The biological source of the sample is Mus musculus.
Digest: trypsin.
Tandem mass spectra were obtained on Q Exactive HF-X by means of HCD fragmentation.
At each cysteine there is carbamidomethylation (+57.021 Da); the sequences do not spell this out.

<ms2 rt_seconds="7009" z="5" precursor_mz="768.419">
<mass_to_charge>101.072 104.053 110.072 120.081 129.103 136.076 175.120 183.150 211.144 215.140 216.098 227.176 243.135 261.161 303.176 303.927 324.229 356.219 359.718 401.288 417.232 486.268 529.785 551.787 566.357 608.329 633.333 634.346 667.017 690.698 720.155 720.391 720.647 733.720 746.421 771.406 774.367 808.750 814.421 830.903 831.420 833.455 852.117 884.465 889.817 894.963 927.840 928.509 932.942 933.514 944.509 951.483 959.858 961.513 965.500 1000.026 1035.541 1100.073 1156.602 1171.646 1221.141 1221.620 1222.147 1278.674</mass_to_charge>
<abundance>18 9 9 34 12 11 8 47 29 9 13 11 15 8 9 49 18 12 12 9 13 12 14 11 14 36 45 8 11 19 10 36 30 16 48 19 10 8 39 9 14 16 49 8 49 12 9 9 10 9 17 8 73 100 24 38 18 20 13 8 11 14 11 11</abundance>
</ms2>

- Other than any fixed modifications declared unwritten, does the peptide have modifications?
  No, none.

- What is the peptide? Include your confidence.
  SREIFLSQPILLELEAPLKICGDIHGQYTDLLR, 0.99

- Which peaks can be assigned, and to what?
    961.513 b8
  959.858 y25+++
  889.817 y23+++
  852.117 y22+++
  746.421 b6
  183.150 internal PI-CO
  633.333 b5
  814.421 y21+++
  1000.026 y17++
  608.329 y10++
  120.081 imm. F
  211.144 internal PI
  965.500 y8
  1100.073 y19++
  771.406 y20+++
  690.698 y18+++
  1035.541 y18++
  101.072 imm. Q
  324.229 internal PIL
  833.455 b7
  733.720 y19+++
  243.135 internal EI
  566.357 internal PILLE
  529.785 b9++
  216.098 internal SQ
  417.232 b7++
  1156.602 y20++
  486.268 b4
  356.219 internal LLE
  894.963 y15++
  551.787 y9++
  667.017 y17+++
  136.076 imm. Y
  227.176 internal IL
  1221.141 y21++
  774.367 y13++
  401.288 y3
  110.072 imm. H
  933.514 a8
  215.140 internal EI-CO
  830.903 y14++
  1171.646 b10
  175.120 y1
  634.346 b11-NH3++
  951.483 y16++
  261.161 internal IF

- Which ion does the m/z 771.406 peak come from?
  You are looking at y20+++ at m/z 771.406, which corresponds to the last 20 residues (LEAPLKICGDIHGQYTDLLR), charge 3+.

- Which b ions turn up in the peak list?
  b4, b5, b6, b7, b8, b9 and b10.